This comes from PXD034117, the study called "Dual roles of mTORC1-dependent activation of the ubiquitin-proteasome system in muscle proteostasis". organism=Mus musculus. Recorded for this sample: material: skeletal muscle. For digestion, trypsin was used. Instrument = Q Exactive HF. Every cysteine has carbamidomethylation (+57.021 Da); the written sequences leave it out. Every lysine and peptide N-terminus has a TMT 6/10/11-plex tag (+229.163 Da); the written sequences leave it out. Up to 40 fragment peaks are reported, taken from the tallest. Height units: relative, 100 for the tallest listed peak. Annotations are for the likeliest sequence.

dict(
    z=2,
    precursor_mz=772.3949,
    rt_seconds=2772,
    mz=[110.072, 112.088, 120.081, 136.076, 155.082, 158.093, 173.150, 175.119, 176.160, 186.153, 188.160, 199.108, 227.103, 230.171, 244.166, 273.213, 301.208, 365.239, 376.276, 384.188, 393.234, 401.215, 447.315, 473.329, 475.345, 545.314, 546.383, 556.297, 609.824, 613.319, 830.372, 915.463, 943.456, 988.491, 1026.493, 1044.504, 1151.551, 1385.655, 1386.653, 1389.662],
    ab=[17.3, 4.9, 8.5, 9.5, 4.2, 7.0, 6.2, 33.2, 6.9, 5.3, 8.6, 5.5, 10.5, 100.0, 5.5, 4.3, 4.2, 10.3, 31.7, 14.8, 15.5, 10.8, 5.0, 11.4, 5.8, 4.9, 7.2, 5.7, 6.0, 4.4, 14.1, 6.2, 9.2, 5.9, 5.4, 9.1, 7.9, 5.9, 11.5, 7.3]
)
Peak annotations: 175.119 y1 +R, 401.215 y3 +PE, 988.491 y9, 1151.551 y10 +Y, 393.234 b1 +Y, 556.297 b2 +Y, 613.319 b3 +G, 830.372 b5 +CG, 943.456 b6 +L, 1044.504 b7 +T, 158.093 y1-NH3, 384.188 y3-NH3, 1026.493 b7-H2O, 365.239 a1, 915.463 a6, 112.088 imm(R-NH3), 136.076 imm(Y), 230.171 whole tag
Ranked matches: {"YYGCGLTVPER": "secure, 99%"}
Monoisotopic mass: 1542.7704 Da
Precursor mass error: +3.2 ppm
Intensity explained: 60%
Protein: Arsenite methyltransferase (As3mt, Q91WU5)
Species: Mus musculus
Residues whose order the peaks leave open: C4-G5, P9-E10